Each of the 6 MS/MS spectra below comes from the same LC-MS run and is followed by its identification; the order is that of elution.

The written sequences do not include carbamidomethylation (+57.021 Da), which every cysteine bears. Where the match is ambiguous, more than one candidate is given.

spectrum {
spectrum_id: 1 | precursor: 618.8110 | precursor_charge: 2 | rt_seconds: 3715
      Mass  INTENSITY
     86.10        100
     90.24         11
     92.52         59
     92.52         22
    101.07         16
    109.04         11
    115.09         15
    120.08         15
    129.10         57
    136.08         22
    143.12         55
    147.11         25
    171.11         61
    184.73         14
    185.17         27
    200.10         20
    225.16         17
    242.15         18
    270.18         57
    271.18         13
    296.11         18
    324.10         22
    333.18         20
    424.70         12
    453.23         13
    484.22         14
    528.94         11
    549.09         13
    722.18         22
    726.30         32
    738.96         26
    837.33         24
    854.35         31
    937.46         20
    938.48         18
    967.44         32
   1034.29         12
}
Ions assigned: {"y(1)+ +K": 147.11, "y(3)+ +AD": 333.18, "y(6)+ +DYD": 726.30, "y(7)+ +Q": 854.35, "y(8)+ +I": 967.44, "y(8)++": 484.22, "b(2)+ +GL": 171.11, "b(3)+ +V": 270.18, "y(1)-H2O+": 129.10, "y(7)-NH3+": 837.33, "a(2)+": 143.12, "internal IQ": 242.15, "immonium L/I": 86.10, "immonium Q": 101.07, "immonium Y": 136.08}
Suggested sequence: GLVIQDYDADK (secure, 99%)

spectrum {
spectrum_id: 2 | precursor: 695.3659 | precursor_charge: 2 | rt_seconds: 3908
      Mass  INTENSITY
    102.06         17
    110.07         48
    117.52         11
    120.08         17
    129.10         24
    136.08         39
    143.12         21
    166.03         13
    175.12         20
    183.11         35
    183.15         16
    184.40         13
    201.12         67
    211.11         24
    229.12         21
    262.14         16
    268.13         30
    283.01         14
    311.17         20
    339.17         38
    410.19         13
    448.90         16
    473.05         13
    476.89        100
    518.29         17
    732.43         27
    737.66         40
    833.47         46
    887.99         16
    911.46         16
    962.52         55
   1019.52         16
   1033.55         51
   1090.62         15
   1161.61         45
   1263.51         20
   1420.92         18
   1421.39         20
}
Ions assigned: {"y(1)+ +R": 175.12, "y(4)+ +TEL": 518.29, "y(6)+ +TL": 732.43, "y(7)+ +T": 833.47, "y(8)+ +E": 962.52, "y(9)+ +A": 1033.55, "y(11)+ +GA": 1161.61, "b(2)+ +EV": 229.12, "b(2)-H2O+": 211.11, "b(3)-H2O+": 268.13, "b(4)-H2O+": 339.17, "a(1)+": 102.06, "a(2)+": 201.12}
Suggested sequence: EVGAAETTLTELR (secure, 99%)

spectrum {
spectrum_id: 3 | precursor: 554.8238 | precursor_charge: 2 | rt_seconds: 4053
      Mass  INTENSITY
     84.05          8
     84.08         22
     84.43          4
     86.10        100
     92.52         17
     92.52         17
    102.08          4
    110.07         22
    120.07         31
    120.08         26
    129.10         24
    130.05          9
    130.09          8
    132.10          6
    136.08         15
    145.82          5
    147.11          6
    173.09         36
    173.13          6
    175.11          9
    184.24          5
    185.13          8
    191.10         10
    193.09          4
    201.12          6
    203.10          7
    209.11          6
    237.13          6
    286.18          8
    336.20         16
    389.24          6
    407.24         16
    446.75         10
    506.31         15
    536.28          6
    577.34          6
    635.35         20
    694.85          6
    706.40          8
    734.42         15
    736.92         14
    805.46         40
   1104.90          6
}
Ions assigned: {"y(1)+ +T": 120.07, "y(2)+ +A": 191.10, "b(3)+ +VVH": 336.20, "b(4)+ +A": 407.24, "b(5)+ +V": 506.31, "b(6)+ +E": 635.35, "b(7)+ +V": 734.42, "b(8)+ +A": 805.46, "y(2)-H2O+": 173.09, "y(3)-H2O+": 286.18, "y(9)-H2O++": 446.75, "internal AL": 185.13, "internal HA": 209.11, "internal VH": 237.13, "immonium E-H2O": 84.05, "immonium L/I": 86.10, "immonium H": 110.07}
Suggested sequence: VVHAVEVALAT (secure, 99%)

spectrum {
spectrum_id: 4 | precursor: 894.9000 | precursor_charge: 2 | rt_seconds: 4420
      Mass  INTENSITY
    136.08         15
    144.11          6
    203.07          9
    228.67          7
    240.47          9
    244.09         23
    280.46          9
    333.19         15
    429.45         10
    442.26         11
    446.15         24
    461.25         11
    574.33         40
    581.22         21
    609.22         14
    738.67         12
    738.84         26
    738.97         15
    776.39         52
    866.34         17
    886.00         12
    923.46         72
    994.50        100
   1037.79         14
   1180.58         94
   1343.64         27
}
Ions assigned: {"y(3)+ +TGR": 333.19, "y(4)+ +Q": 461.25, "y(5)+ +I": 574.33, "y(7)+ +SD": 776.39, "y(8)+ +F": 923.46, "y(9)+ +A": 994.50, "y(10)+ +W": 1180.58, "y(11)+ +Y": 1343.64, "b(2)+ +SD": 203.07, "b(4)+ +DQ": 446.15, "b(5)+ +Y": 609.22, "b(7)+ +WA": 866.34, "a(5)+": 581.22, "internal DQ": 244.09, "immonium Y": 136.08}
Suggested sequence: SDDQYWAFSDIQTGR (secure, 99%)

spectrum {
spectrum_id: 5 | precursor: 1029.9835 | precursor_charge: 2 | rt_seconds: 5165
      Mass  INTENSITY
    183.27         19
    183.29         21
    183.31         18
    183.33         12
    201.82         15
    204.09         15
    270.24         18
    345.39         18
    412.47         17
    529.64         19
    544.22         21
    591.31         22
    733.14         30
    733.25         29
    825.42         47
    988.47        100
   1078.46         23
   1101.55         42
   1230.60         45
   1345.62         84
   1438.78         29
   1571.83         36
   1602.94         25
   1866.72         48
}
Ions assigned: {"y(5)+": 591.31, "y(7)+ +SF": 825.42, "y(8)+ +Y": 988.47, "y(9)+ +I": 1101.55, "y(10)+ +E": 1230.60, "y(11)+ +D": 1345.62, "b(5)+": 544.22}
Suggested sequence: LEGEDGLDEIYSFSESLR (probable, 90%)

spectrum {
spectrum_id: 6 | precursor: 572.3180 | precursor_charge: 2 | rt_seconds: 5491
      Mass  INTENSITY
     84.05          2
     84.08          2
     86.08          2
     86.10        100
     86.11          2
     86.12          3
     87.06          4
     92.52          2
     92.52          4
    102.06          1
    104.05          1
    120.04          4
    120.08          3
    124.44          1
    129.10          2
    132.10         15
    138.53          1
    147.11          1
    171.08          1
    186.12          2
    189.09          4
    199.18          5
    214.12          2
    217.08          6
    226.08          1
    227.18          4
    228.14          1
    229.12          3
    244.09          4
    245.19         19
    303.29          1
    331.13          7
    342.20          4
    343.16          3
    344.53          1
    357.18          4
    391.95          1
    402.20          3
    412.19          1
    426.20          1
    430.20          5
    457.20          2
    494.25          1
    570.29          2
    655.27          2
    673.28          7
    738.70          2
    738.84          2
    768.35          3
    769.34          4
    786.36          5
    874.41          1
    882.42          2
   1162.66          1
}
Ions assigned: {"y(1)+ +L": 132.10, "y(2)+ +L": 245.19, "b(2)+ +SE": 217.08, "b(3)+ +N": 331.13, "b(4)+ +V": 430.20, "b(6)+ +QD": 673.28, "b(7)+ +L": 786.36, "y(2)-H2O+": 227.18, "b(4)-H2O+": 412.19, "b(6)-H2O+": 655.27, "b(7)-H2O+": 768.35, "b(7)-NH3+": 769.34, "b(8)-NH3+": 882.42, "a(2)+": 189.09, "a(4)+": 402.20, "internal NV-CO": 186.12, "internal NV": 214.12, "internal EN-H2O": 226.08, "internal VQ": 228.14, "internal DL": 229.12, "internal EN": 244.09, "internal DLL": 342.20, "internal ENV": 343.16, "internal QDL": 357.18, "internal NVQD": 457.20, "immonium E-H2O": 84.05, "immonium L/I": 86.10, "immonium N": 87.06, "immonium E": 102.06}
Suggested sequence: SENVQDLLLL (secure, 99%)

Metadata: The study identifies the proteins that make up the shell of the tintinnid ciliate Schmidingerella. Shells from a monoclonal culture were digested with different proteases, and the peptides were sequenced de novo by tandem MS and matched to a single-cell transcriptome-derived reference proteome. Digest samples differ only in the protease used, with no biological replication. Experimental condition: organism: Schmidingerella; strain: SPMC 176; material: shells; medium: artificial seawater with f/2 medium, fed Heterocapsa triquetra and Isochrysis galbana; extract: proteinase K then trypsin digest. Digestion enzyme: trypsin. Fragment spectra were generated by HCD and measured on Q Exactive.